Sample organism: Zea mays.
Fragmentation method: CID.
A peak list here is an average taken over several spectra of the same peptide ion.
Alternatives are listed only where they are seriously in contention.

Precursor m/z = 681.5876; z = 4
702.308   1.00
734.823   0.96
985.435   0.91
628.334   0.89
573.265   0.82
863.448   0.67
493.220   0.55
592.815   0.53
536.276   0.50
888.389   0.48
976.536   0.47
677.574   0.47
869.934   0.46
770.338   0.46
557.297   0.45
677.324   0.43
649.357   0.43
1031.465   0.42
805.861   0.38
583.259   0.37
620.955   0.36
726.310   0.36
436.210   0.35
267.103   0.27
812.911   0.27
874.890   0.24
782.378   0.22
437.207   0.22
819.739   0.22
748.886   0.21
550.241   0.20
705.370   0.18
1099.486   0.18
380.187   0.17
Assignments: 267.103: b2 | 380.187: b3 | 436.210: y4 | 437.207: b4 | 493.220: y8^2 | 536.276: b5 | 550.241: y9^2 | 557.297: b10^2 | 573.265: y5 | 583.259: y16^3 | 592.815: b11^2 | 620.955: y17^3 | 628.334: b12^2 | 649.357: b6 | 677.324: parent-NH3^4 | 677.574: parent-NH3^4 isotope | 702.308: y6 | 705.370: b14^2 | 726.310: y13-NH3^2 | 734.823: y13^2 | 748.886: b15^2 | 770.338: y14^2 | 805.861: y15^2 | 812.911: b16^2 | 819.739: y23^3 | 863.448: b8 | 869.934: b17^2 | 888.389: y7 | 976.536: b9 | 985.435: y8 | 1099.486: y9
Best hit: HELGVIVDLHAAPGSQNPWEHSSSR, firm
Modifications: none | Elemental formula: C118H179N37O38 | Monoisotopic mass: 2722.3212 Da | Bond coverage: 18 of 24 | Order not shown by the fragments: H1-E2, V7-D8, P13-G14, S22-R25